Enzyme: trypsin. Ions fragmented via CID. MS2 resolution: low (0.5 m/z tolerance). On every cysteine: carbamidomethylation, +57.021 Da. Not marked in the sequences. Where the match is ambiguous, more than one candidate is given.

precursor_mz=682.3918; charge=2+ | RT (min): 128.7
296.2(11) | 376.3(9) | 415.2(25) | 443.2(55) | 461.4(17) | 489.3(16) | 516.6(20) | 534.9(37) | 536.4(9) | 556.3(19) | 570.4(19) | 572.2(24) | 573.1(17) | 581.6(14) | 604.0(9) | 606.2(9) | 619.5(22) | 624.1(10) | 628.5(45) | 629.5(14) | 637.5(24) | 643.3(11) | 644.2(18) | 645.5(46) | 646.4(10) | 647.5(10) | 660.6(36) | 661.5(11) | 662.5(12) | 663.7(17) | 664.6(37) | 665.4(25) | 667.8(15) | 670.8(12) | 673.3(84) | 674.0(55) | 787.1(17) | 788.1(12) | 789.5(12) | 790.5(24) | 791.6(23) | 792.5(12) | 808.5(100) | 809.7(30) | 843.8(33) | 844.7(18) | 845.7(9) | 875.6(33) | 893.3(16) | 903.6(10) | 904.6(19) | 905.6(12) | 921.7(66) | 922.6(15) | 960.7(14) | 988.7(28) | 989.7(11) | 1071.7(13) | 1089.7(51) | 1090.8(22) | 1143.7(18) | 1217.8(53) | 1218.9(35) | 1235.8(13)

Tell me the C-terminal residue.
K, lysine.

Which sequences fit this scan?
(-17.03)-QLAFLYRLTQK
Confidence in the match: 99%
Runners-up: -

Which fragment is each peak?
296.2 b3 | 376.3 y3 | 443.2 b4 | 461.4 y7++ | 489.3 y4 | 534.9 y8++ | 556.3 b5 | 570.4 y9++ | 645.5 y5 | 646.4 y5 iso1 | 673.3 precursor-H2O++ | 790.5 y6-H2O | 808.5 y6 | 809.7 y6 iso1 | 875.6 b7 | 903.6 y7-H2O | 904.6 y7-NH3 | 905.6 y7-NH3 iso1 | 921.7 y7 | 922.6 y7 iso1 | 960.7 a8 | 988.7 b8 | 989.7 b8 iso1 | 1071.7 b9-H2O | 1089.7 b9 | 1090.8 b9 iso1 | 1217.8 b10 | 1218.9 b10 iso1 | 1235.8 y10-NH3

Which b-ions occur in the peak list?
b3, b4, b5, b7, b8, b9 and b10.

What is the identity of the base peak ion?
The peak at m/z 808.5 comes from y6, that is, the last 6 residues (YRLTQK), charge 1+.

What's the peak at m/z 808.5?
Peak m/z 808.5 -> y6: the last 6 residues (YRLTQK), charge 1+.